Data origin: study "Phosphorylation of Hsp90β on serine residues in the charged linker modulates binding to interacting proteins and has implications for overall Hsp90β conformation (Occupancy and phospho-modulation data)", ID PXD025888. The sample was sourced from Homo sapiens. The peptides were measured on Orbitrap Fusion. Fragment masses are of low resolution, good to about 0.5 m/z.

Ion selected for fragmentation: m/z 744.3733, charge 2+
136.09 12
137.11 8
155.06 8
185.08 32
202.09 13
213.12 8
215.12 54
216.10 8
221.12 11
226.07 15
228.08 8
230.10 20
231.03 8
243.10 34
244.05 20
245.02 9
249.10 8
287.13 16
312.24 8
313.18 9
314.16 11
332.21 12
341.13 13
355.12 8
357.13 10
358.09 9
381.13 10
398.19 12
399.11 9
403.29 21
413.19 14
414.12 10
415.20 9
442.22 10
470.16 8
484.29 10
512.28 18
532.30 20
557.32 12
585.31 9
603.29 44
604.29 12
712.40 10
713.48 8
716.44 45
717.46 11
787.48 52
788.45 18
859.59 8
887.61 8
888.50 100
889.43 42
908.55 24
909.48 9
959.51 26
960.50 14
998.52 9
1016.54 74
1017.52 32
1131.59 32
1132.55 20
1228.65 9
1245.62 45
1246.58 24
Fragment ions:
185.08	y(1)+
332.21	y(2)+
403.29	y(3)+
532.30	y(4)+
603.29	y(5)+
716.44	y(6)+
787.48	y(7)+
888.50	y(8)+
959.51	y(9)+
1016.54	y(10)+
1131.59	y(11)+
1245.62	y(12)+
243.10	b(2)+
357.13	b(3)+
314.16	y(2)-H2O+
585.31	y(5)-H2O+
998.52	y(10)-H2O+
512.28	b(5)-NH3+
215.12	a(2)+
604.29	y(5)+ M+1
717.46	y(6)+ M+1
788.45	y(7)+ M+1
889.43	y(8)+ M+1
960.50	y(9)+ M+1
1017.52	y(10)+ M+1
1132.55	y(11)+ M+1
1246.58	y(12)+ M+1
Top candidate: LENDGATALAEAFR[Label:13C(6)15N(4)] (0.99)
Mods: a heavy SILAC label on R14; Calculated monoisotopic mass: 1486.7291 Da; Share of listed intensity explained: 67%; Source protein: Ran GTPase-activating protein 1 (RANGAP1, P46060); Residues: 192-205; Protein's organism: Homo sapiens; Neutral mass: 1486.732 Da; Residues whose order the peaks leave open: L1-E2